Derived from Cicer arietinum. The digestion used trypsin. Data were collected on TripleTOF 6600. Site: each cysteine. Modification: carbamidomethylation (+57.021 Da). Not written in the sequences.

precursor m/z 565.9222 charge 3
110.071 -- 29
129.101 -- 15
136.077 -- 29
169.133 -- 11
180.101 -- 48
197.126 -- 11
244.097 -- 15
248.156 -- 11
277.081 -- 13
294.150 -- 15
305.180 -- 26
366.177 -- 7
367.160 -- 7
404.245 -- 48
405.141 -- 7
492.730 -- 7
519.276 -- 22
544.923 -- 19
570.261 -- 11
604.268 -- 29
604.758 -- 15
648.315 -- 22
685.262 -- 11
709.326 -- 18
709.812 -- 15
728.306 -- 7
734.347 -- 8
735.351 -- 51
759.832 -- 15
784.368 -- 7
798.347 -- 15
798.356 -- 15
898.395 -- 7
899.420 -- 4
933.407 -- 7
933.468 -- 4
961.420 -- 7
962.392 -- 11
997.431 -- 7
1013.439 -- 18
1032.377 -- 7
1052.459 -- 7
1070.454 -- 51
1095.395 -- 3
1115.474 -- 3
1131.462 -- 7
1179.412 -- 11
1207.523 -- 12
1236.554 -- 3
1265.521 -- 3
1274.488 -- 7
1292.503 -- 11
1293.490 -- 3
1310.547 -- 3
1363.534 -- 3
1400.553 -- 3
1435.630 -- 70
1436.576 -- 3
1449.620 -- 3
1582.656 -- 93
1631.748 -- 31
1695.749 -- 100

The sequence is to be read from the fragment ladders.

Taking the precursor at m/z 565.9222 with its charge of 3+, we get a neutral mass of 1694.745 Da.

Beginning at water plus a proton (19.018), read the y ions from the C-terminus:
y2 248.156: +229.138 = a gap, perhaps K + T
y3 305.180: +57.024 = G
y4 404.245: +99.065 = V
y5 519.276: +115.031 = D
y6 648.315: +129.039 = E
y7 735.351: +87.036 = S
y9 1013.439: +278.088 = a gap, perhaps D + Y, or M + M(+15.99)
y10 1070.454: +57.015 = G
y11 1207.523: +137.069 = H
y13 1435.630: +228.107 = a gap, perhaps D + L/I, or E + V, or M + P
y14 1582.656: +147.026 = M(+15.99)
From the last y ion up to MH+: 113.10 = L/I

b series, reading in from the N-terminus, initial value a proton (1.007):
b? 798.347: +797.340 = a stretch of undetermined residues
b? 961.420: +163.073 = Y
b? 1292.503: +331.083 = a stretch of undetermined residues

b 798.347 plus y 1013.439 differs from the neutral mass plus two protons by 115.03 = D

That gives LM(ox)[gap 228.107]HGDYSEDVG[gap 229.138]; these steps do not settle the rest. L = Leu or Ile.

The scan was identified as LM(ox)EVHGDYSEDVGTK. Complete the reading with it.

228.107 = EV (calculated 228.111)
229.138 = TK (calculated 229.143)
Peptide mass: 1694.746 Da (calculated).

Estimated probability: 0.99
Annotated peaks:
110.071  imm(H)
129.101  y1-H2O
136.077  imm(Y)
197.126  b2-CH4SO
248.156  y2
305.180  y3
366.177  internal EVH
404.245  y4
519.276  y5
604.268  y11(2+)
648.315  y6
709.326  y13-H2O(2+)
709.812  y13-NH3(2+)
734.347  b7-CH4SO
735.351  y7
798.347  b7
933.407  a8
961.420  b8
1013.439  y9
1052.459  y10-H2O
1070.454  y10
1207.523  y11
1274.488  b11-H2O
1292.503  b11
1435.630  y13
1582.656  y14
1695.749  precursor